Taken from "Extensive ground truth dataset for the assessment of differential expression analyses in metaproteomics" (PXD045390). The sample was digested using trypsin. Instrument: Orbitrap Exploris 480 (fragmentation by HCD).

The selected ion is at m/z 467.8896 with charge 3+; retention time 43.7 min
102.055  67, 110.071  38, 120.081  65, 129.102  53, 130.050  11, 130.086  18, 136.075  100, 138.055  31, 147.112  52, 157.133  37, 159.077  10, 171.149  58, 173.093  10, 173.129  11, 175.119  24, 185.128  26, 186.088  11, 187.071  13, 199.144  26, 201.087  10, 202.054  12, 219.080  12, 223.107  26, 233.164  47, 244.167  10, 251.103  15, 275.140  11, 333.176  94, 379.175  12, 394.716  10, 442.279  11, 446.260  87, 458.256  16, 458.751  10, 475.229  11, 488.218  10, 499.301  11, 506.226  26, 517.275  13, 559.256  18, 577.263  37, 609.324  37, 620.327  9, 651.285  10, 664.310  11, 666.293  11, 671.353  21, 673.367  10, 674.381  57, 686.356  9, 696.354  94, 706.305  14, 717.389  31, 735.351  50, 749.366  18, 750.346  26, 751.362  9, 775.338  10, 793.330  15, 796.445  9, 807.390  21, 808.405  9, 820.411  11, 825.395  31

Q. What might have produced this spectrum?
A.
1. M(+15.99)KETAESYLGEK - almost certain, 99%

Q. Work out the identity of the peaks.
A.
y1 +K: 147.112
y3 +GE: 333.176
y4 +L: 446.260
y5 +Y: 609.324
y6 +S: 696.354
y7 +E: 825.395
b4: 506.226
b5 +A: 577.263
b6 +E: 706.305
b7 +S: 793.330
y1-H2O: 129.102
y1-NH3: 130.086
y7-H2O: 807.390
b4-H2O: 488.218
b5-H2O: 559.256
imm(E): 102.055
imm(Y): 136.075

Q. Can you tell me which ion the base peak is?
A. Peak m/z 136.075 -> imm(Y): the immonium ion of tyrosine.

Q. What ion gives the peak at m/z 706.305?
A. m/z 706.305 corresponds to b6, i.e. the first 6 residues (MKETAE), charge 1+.

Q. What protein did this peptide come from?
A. Chaperone protein DnaK (dnaK, Q1MN11, Rhizobium johnstonii), residues 123 to 134 (not unique: other genes encoding it, 1).